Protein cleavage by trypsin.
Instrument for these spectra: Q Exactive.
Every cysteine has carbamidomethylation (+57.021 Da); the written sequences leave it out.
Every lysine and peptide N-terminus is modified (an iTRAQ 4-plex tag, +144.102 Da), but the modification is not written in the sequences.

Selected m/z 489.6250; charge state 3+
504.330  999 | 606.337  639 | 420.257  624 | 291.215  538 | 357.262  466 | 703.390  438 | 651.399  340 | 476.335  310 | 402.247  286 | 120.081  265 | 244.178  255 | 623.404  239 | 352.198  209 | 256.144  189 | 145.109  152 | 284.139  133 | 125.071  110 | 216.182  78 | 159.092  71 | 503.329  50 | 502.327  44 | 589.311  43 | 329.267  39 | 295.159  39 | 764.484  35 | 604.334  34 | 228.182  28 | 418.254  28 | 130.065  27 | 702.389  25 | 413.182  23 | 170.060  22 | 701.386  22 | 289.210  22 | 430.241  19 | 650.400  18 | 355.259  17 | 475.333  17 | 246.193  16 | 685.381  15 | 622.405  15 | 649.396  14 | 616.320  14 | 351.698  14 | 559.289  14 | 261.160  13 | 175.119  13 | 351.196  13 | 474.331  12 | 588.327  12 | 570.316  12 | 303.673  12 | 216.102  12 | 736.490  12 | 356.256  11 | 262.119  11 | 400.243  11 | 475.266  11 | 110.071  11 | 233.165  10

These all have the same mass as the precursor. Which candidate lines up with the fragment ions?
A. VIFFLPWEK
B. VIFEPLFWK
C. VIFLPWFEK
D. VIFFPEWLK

Final answer: A, VIFFLPWEK. Matching b and y ions: 11 for A, 4 for B, 5 for C and 5 for D.

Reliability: confident, 99%
Ion assignments: 120.081 [imm F], 145.109 [whole tag], 159.092 [imm W], 216.182 [a1], 233.165 [int(IF-CO)], 244.178 [b1], 256.144 [int(PW-CO)], 261.160 [int(IF)], 284.139 [int(PW)], 291.215 [y1], 295.159 [y3-NH3^2], 303.673 [y3^2], 329.267 [a2], 352.198 [y4^2], 357.262 [b2], 402.247 [y2-H2O], 413.182 [int(PWE)], 420.257 [y2], 476.335 [a3], 504.330 [b3], 588.327 [y3-H2O], 589.311 [y3-NH3], 606.337 [y3], 623.404 [a4], 651.399 [b4], 685.381 [y4-H2O], 703.390 [y4], 736.490 [a5], 764.484 [b5]